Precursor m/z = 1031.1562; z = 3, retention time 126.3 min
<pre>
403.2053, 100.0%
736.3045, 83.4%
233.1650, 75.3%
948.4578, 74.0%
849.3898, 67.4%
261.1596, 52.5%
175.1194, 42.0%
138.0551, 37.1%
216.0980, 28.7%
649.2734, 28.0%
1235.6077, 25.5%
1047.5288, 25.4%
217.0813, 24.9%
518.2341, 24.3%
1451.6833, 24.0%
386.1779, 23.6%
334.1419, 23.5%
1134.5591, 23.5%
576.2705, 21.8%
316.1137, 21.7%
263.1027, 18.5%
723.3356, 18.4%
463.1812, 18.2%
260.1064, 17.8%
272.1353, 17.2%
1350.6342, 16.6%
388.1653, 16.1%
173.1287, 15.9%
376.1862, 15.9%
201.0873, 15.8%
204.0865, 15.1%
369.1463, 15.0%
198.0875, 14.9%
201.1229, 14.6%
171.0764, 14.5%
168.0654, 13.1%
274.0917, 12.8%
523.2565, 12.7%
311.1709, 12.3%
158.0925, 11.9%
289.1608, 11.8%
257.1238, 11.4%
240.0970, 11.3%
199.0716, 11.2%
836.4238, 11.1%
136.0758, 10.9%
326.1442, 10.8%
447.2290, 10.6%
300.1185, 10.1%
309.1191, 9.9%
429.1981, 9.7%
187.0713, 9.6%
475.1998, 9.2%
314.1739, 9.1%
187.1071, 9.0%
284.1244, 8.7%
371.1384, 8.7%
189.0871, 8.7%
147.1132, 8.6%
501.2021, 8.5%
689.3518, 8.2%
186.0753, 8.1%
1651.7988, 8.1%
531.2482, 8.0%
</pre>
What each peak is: 158.0925 = y1-NH3, 171.0764 = internal-TS-H2O, 173.1287 = internal-LS-CO, 175.1194 = y1, 187.0713 = internal-DA, 187.1071 = internal-SV, 189.0871 = internal-TS, 198.0875 = internal-SQ-H2O, 199.0716 = internal-DT-H2O, 201.0873 = internal-AE, 201.1229 = internal-LS, 216.0980 = internal-SQ, 217.0813 = internal-DT, 263.1027 = internal-FD, 272.1353 = y2-NH3, 289.1608 = y2, 314.1739 = internal-AEL, 316.1137 = internal-DAE, 334.1419 = internal-FDA, 386.1779 = y3-NH3, 403.2053 = y3, 429.1981 = internal-DAEL, 463.1812 = internal-FDAE, 501.2021 = y4-NH3, 518.2341 = y4, 649.2734 = y5, 736.3045 = y6, 849.3898 = y7, 948.4578 = y8, 1047.5288 = y9, 1134.5591 = y10, 1235.6077 = y11, 1350.6342 = y12
ID: HSVFDAELSQLQ[Deamidated]TQVGDTSVVLSMDNNR
Conf.: very low, 30%
Not ruled out: HSVFDAELSQLQTQ[Deamidated]VGDTSVVLSMDNNR [very low, 25%]; HSVFDAELSQ[Deamidated]LQTQVGDTSVVLSMDNNR [very low, 25%]; none of these [very low, 20%]
Too few site-determining ions to place the modification firmly.
Species: Homo sapiens
Observed mass: 3090.447 Da

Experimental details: Sample from Homo sapiens. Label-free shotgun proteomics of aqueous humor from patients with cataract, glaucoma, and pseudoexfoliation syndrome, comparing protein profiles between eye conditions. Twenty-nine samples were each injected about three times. Sample conditions: material: aqueous humor; method: label-free shotgun LC-MS/MS, Q Exactive. Fragmentation: HCD.